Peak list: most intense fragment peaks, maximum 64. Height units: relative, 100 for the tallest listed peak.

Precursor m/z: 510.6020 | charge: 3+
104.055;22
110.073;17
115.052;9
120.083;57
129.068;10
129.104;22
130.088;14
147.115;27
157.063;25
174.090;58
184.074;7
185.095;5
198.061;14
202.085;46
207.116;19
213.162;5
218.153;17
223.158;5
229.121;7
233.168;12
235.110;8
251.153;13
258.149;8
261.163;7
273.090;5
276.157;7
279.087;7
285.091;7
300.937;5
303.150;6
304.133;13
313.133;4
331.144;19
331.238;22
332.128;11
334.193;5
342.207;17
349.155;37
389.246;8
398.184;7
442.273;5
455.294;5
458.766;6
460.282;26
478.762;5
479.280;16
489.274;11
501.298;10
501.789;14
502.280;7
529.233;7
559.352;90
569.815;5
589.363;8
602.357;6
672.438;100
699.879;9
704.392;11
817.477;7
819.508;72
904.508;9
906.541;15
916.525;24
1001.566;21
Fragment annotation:
147.115 → y1 +K
276.157 → y2 +E
389.246 → y3 +L
589.363 → y5 +SL
704.392 → y6 +D
817.477 → y7 +I
904.508 → y8 +S
1001.566 → y9 +P
569.815 → y10++ +H
699.879 → y12++ +M[Oxidation]L
279.087 → b2 +MM[Oxidation]
529.233 → b4 +LH
129.104 → y1-H2O
130.088 → y1-NH3
258.149 → y2-H2O
104.055 → M immonium
110.073 → H immonium
Candidate: MM[Oxidation]LHPSIDSLLEK 90%; alternatively M[Oxidation]MLHPSIDSLLEK 10%
Too few site-determining ions to place the modification firmly.
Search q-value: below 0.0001
Organism: Carnobacterium divergens
Likely interfering peptide: NSFIVELAK (2+, m/z 510.80): b2 202.085, y2 218.153, y3 331.238, b3 349.155, y4 460.282, y5 559.352, y6 672.438, y7 819.508, y8 906.541

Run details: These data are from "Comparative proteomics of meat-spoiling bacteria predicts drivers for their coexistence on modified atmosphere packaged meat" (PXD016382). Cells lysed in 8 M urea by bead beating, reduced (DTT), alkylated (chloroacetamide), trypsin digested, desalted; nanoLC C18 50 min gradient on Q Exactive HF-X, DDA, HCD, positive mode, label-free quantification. Sample conditions: material: bacterial cells; medium: meat simulation medium; time: exponential growth phase. The protease used was trypsin. Fragmentation was carried out by HCD, with Q Exactive HF-X as the instrument.